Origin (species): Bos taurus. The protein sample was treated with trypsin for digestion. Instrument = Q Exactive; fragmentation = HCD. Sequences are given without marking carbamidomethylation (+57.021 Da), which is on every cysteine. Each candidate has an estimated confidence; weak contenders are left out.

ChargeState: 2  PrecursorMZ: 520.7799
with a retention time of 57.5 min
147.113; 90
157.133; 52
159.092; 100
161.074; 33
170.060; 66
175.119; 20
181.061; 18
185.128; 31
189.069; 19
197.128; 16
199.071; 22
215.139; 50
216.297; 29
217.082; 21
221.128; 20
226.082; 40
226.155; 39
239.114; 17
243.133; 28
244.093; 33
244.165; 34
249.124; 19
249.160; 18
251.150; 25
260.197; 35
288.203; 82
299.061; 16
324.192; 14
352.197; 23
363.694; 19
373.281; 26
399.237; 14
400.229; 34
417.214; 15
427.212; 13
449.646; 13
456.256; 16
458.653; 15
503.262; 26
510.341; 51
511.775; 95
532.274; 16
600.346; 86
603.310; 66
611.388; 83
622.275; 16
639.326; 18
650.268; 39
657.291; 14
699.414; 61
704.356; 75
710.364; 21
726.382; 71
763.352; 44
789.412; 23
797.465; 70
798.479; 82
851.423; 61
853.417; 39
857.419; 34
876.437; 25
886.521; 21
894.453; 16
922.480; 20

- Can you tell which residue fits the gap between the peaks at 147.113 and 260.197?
  The distance between the peaks is 113.084, which fits the residue mass of leucine or isoleucine (L/I), 113.084.

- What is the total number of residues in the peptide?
  Residue count: 8.

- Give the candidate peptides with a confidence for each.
  ENWTHLLK (99%)

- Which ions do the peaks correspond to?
  W immonium = 159.092 | precursor-H2O^2 = 511.775 | y1 = 147.113 | y5 = 611.388 | y6 = 797.465 | y4 = 510.341 | b6-H2O = 763.352 | b2-H2O = 226.082 | b5-H2O = 650.268 | y2 = 260.197 | b2 = 244.093 | y3 = 373.281 | b7-H2O = 876.437 | THL internal = 352.197 | b7 = 894.453 | y7^2 = 456.256 | y6^2 = 399.237
Further peaks fit a co-eluting peptide: GMFTAEDLR, 2+, precursor 520.25. Ions: y1 = 175.119 | b2 = 189.069 | y2 = 288.203 | y4 = 532.274 | y5 = 603.310 | y6 = 704.356 | y7 = 851.423